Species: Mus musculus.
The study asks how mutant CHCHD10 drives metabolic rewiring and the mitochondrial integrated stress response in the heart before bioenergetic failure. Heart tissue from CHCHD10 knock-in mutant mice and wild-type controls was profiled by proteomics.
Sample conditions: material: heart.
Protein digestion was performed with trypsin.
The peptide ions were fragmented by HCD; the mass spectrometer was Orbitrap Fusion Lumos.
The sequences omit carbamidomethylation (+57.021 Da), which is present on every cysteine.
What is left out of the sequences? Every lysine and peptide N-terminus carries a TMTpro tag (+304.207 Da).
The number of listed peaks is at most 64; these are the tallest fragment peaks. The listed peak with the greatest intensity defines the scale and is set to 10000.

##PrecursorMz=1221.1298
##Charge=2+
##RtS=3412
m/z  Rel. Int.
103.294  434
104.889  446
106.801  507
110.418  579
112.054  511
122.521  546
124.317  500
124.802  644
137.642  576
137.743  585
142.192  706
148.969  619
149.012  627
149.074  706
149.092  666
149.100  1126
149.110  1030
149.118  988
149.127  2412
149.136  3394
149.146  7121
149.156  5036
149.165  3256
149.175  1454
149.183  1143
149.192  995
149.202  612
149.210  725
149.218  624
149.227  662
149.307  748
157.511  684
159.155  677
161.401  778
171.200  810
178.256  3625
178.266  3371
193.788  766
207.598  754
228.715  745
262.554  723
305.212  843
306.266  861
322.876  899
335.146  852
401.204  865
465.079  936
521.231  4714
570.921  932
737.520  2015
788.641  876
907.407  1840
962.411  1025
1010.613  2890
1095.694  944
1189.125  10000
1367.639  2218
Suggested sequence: KGTDIM[Oxidation]YTGTLDCWR (90%)
Molecular formula: C94[13C]14H171N23[15N]4O32S2; Mass error: +3.1 ppm; Explained intensity: 29%; Bond coverage: 4 of 14; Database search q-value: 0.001; Protein's organism: Mus musculus
What each peak is: 521.231 is y3, 907.407 is y7, 737.520 is b1, 1010.613 is b4, 1367.639 is y11-CH4SO, 1189.125 is precursor-CH4SO(2+), 305.212 is tag ion